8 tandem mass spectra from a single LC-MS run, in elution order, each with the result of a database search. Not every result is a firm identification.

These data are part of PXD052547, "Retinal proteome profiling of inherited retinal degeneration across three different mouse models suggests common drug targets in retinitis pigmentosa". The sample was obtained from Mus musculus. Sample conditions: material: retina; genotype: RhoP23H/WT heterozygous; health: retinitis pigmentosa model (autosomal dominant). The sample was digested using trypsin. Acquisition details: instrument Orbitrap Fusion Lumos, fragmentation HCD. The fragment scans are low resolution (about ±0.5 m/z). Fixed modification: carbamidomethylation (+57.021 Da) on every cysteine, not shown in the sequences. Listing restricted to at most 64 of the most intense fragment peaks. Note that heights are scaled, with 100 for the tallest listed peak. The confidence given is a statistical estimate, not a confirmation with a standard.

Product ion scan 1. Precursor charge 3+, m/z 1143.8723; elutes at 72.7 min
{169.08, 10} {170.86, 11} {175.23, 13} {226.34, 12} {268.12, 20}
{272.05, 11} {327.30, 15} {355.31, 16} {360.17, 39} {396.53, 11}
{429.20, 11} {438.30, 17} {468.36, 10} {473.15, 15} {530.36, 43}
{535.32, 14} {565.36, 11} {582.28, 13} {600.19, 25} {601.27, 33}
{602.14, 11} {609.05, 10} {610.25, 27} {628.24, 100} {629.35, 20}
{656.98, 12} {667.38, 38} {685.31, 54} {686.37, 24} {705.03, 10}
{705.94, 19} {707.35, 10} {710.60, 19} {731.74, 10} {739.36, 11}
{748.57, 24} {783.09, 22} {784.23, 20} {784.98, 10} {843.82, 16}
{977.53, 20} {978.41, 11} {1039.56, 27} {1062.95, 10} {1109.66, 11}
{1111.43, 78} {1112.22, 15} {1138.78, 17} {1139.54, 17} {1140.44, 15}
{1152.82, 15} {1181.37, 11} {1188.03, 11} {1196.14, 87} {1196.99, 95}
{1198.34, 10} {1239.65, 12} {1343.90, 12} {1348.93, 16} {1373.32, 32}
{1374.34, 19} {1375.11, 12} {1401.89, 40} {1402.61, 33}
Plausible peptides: {"SGETGPVGPP[+15.9949]GSP[+15.9949]GPP[+15.9949]GP[+15.9949]PGP[+15.9949]PGPGIDMSAFAGLGQR": 0.10, "SGETGPVGP[+15.9949]PGSP[+15.9949]GPP[+15.9949]GPP[+15.9949]GP[+15.9949]PGPGIDMSAFAGLGQR": 0.10, "SGETGPVGP[+15.9949]PGSP[+15.9949]GPP[+15.9949]GP[+15.9949]PGPP[+15.9949]GPGIDMSAFAGLGQR": 0.10, "something unlisted": 0.70}
Too few site-determining ions to place the modification firmly.
Identified fragments (best match): y1 (175.23) | y3 (360.17) | y4 (473.15) | y5 (530.36) | y6 (601.27) | y6 isotope (602.14) | b7-H2O (610.25) | b7 (628.24) | b7 isotope (629.35) | b8-H2O (667.38) | b8 (685.31) | b8 isotope (686.37) | y14²⁺ or b16²⁺ (710.60) | y7 (748.57) | b19²⁺ or y17²⁺ (843.82) | y20²⁺ or b22²⁺ (977.53) | b12 (1039.56) | y22²⁺ (1062.95) | y23²⁺ (1111.43) | y25²⁺ (1196.14) | b27²⁺ (1196.99) | y26²⁺ (1239.65) | y29²⁺ (1373.32) | y30²⁺ (1401.89)

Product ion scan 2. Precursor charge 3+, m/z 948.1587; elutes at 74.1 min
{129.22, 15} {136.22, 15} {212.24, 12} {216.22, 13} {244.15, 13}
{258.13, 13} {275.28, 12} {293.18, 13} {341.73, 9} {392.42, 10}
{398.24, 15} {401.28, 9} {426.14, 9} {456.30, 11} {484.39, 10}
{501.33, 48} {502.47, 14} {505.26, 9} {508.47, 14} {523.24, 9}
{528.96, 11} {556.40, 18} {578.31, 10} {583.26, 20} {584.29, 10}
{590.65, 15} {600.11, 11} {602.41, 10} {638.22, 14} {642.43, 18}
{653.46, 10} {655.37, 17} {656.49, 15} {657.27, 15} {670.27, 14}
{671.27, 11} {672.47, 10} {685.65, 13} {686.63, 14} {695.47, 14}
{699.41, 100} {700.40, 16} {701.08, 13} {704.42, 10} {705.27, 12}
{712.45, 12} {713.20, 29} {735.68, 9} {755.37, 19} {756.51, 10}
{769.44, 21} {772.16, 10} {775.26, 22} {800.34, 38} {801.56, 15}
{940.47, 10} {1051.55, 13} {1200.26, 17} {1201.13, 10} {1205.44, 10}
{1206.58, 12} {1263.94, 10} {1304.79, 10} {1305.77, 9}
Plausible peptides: {"SKPEDLPSDNDILIVYELTPTPEQK isolated at M+1": 0.85, "something unlisted": 0.15}
Modified residues: none
Matched intensity: 39%
Identified fragments: imm. Y (136.22) | b2 (216.22) | y2-NH3 (258.13) | y2 (275.28) | y4 (501.33) | y4 isotope (502.47) | b11²⁺ (600.11) | y5 (602.41) | b6 (670.27) | y6 (699.41) | y6 isotope (700.40) | b13²⁺ (713.20) | b14²⁺ (769.44) | y7 (800.34) | y10 (1205.44) | y11 (1304.79) | y11 isotope (1305.77)

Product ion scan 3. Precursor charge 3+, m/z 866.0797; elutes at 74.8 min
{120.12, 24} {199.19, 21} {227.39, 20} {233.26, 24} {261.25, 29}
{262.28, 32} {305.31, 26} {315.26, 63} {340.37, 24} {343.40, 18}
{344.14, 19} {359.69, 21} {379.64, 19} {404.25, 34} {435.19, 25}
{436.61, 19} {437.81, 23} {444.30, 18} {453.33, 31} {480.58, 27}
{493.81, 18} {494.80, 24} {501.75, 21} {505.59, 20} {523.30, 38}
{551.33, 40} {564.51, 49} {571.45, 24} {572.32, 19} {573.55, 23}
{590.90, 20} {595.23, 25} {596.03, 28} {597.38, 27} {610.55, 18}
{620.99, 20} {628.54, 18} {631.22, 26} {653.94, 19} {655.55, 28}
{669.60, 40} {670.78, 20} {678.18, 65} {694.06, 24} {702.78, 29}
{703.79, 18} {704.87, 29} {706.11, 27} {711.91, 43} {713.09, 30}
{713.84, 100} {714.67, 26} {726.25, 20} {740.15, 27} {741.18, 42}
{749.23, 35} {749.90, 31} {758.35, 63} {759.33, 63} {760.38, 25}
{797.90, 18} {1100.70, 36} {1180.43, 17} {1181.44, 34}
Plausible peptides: {"KADPQEAINCLNAAIDIYTDM[+15.9949]GR isolated at M+1": 0.55, "KADPQEAINCLN[+0.9840]AAIDIYTDM[+15.9949]GR": 0.25, "KADPQEAIN[+0.9840]CLNAAIDIYTDM[+15.9949]GR": 0.05, "something unlisted": 0.15}
Identified fragments (best match): b3 (315.26) | y8²⁺ (493.81) | b5-NH3 (523.30) | b10²⁺ (564.51) | y5 (595.23) | b11²⁺ (620.99) | b12²⁺ or y12²⁺ (678.18) | b13²⁺ (713.84) | b14²⁺ (749.23) | y6 (758.35)

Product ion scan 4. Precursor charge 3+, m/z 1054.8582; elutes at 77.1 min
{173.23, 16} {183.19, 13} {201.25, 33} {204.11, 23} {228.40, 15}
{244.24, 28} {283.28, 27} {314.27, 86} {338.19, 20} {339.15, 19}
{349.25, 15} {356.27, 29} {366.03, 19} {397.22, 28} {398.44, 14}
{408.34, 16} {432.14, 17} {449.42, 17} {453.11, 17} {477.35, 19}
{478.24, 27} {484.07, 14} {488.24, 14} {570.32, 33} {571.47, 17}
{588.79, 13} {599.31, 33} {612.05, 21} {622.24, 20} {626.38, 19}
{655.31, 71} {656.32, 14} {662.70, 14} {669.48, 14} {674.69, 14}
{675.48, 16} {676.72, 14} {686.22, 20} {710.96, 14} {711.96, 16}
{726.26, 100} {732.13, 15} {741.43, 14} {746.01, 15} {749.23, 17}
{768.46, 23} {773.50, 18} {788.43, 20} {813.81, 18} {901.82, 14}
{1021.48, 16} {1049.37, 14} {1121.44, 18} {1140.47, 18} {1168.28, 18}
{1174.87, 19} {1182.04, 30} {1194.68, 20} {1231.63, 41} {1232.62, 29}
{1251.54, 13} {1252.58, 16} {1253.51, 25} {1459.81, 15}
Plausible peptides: {"FQEHLQLQNLGINPANIGFSTLTM[+15.9949]ESDK isolated at M+1": 0.50, "FQ[+0.9840]EHLQLQNLGINPANIGFSTLTM[+15.9949]ESDK": 0.15, "something unlisted": 0.35}
Identified fragments (best match): y3 (349.25) | y4 (478.24) | b10²⁺ (626.38) | b5 (655.31) | b5 isotope (656.32) | y6 (726.26) | b13²⁺ (768.46) | y15²⁺ (813.81) | y11 (1231.63) | y11 isotope (1232.62) | b10 (1251.54)

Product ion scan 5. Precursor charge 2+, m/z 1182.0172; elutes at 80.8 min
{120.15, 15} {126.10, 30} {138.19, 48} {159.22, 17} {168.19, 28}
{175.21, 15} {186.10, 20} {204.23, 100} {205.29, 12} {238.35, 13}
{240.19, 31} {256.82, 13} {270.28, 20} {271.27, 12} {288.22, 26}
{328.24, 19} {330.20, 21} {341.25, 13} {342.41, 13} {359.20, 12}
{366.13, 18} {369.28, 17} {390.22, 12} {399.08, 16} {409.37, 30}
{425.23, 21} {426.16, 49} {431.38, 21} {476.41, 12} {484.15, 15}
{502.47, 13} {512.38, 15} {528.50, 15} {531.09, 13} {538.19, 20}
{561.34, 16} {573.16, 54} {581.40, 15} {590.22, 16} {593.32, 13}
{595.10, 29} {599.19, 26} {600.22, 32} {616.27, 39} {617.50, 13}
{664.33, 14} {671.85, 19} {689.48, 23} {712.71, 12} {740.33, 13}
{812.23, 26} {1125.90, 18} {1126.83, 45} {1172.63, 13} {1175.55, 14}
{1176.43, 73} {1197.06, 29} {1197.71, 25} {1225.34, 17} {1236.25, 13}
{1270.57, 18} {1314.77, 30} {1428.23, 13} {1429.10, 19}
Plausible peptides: {"WTVDDVCNFVGGLSGCGEYAR isolated at M+1": 0.95}
Modified residues: only the fixed ones
Matched intensity: 23%
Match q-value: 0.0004
Identified fragments: imm. F (120.15) | y1 (175.21) | b2-H2O (270.28) | b2 (288.22) | a3 (359.20) | b3-H2O (369.28) | y3 (409.37) | b4-H2O (484.15) | b4 (502.47) | y4 (538.19) | y5 (595.10) | b5-H2O (599.19) | y7 (812.23) | y11 (1126.83) | p-H2O²⁺ (1172.63) | y12 (1225.34)

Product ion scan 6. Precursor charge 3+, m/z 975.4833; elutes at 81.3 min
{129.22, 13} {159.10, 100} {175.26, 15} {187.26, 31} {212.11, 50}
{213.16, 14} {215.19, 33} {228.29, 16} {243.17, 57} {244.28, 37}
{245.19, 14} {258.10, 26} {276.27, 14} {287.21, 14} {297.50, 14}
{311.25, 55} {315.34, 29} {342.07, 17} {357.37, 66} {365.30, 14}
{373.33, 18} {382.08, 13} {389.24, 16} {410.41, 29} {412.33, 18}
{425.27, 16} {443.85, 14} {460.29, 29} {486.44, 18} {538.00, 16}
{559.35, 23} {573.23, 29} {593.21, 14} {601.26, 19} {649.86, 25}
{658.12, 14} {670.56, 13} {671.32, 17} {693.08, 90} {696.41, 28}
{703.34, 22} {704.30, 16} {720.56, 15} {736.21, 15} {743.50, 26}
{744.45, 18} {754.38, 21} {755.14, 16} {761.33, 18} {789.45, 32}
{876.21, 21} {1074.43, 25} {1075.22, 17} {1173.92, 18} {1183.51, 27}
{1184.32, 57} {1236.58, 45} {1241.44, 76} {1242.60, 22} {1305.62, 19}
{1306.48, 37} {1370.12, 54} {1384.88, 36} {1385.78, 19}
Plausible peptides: {"SVGAEDGSSWEGVGVTPNVVVSSELALTR with a sodium ion in place of a proton (+21.982 Da) (unlocalised)": 0.90}
Identified fragments: imm. W (159.10) | y1 (175.26) | b2 (187.26) | y2 (276.27) | y5²⁺ or a4 (287.21) | b4 (315.34) | y3 (389.24) | y4 (460.29) | y10²⁺ (538.00) | b6 (559.35) | y5 (573.23) | y13²⁺ (693.08) | b8 (703.34) | b15²⁺ (720.56) | y14²⁺ (743.50) | y7 (789.45) | y10 (1074.43) | y11 (1173.92) | y23²⁺ (1183.51) | y24²⁺ (1241.44) | y25²⁺ (1305.62) | y27²⁺ (1370.12) | y13 (1384.88) | y13 isotope (1385.78)

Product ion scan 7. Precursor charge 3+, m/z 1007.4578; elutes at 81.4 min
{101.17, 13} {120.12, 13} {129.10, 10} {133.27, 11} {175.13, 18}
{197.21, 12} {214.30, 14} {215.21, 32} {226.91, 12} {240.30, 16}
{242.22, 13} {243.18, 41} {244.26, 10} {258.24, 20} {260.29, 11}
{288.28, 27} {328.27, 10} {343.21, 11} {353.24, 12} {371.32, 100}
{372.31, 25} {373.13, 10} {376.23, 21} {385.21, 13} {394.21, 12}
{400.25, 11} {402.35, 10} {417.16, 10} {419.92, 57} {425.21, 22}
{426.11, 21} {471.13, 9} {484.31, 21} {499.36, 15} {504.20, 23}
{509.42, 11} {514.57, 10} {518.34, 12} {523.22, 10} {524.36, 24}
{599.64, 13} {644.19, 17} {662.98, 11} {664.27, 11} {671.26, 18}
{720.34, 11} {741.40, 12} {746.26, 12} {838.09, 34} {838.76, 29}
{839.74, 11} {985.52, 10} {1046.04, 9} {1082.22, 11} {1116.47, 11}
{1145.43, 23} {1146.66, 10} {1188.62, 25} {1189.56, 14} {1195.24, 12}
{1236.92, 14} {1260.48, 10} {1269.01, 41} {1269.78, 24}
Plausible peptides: {"IEQLCSGAAYCQFMDM[+15.9949]LFPGCVHLR isolated at M+1": 0.55, "IEQLCSGAAYCQFM[+15.9949]DMLFPGCVHLR isolated at M+1": 0.45}
Too few site-determining ions to place the modification firmly.
Identified fragments (best match): imm. F (120.12) | y1 (175.13) | a2 (215.21) | b2 (243.18) | y2 (288.28) | b3-H2O (353.24) | b3 (371.32) | b3 isotope (372.31) | y7²⁺ (419.92) | y3 (425.21) | b4 (484.31) | y4 (524.36) | b5 (644.19) | y6 (741.40) | y12²⁺ (746.26) | y7 (838.09) | y8 (985.52) | y18²⁺ (1116.47) | y19²⁺ (1145.43) | y20²⁺ (1188.62) | y21²⁺ (1269.01)

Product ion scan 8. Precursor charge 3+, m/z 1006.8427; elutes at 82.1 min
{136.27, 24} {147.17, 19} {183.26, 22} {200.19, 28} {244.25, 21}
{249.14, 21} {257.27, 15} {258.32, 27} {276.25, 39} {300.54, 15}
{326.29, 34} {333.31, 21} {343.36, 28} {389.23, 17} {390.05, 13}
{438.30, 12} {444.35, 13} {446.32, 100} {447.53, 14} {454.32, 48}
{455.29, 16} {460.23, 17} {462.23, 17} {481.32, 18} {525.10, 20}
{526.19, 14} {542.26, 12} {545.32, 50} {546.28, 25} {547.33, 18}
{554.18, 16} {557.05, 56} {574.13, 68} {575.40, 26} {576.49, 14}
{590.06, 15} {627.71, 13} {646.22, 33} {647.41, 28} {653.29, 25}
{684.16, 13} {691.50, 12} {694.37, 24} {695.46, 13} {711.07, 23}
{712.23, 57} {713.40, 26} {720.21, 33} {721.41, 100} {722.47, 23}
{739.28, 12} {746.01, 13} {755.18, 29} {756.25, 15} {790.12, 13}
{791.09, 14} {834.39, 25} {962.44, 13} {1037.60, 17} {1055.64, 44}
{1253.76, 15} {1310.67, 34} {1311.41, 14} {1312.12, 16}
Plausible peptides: {"EFANIHPFVPLDQAQGYQQLFQGLEK isolated at M+1": 0.55, "EFANIHPFVPLDQAQ[+0.9840]GYQQLFQGLEK": 0.15, "EFANIHPFVPLDQ[+0.9840]AQGYQQLFQGLEK": 0.10, "EFANIHPFVPLDQAQGYQ[+0.9840]QLFQGLEK": 0.05, "something unlisted": 0.15}
Identified fragments (best match): imm. Y (136.27) | y1 (147.17) | a2 (249.14) | y2 (276.25) | y3 (389.23) | y4 (446.32) | b4 (462.23) | y5 (574.13) | b5 (575.40) | b6-H2O (694.37) | b6-H2O isotope (695.46) | b6 (712.23) | b6 isotope (713.40) | y12²⁺ (720.21) | y6 (721.41) | y6 isotope (722.47) | b13-H2O²⁺ (746.01) | y7 (834.39) | y8 (962.44) | b9-H2O (1037.60) | b9 (1055.64) | y10 (1253.76) | y11 (1310.67)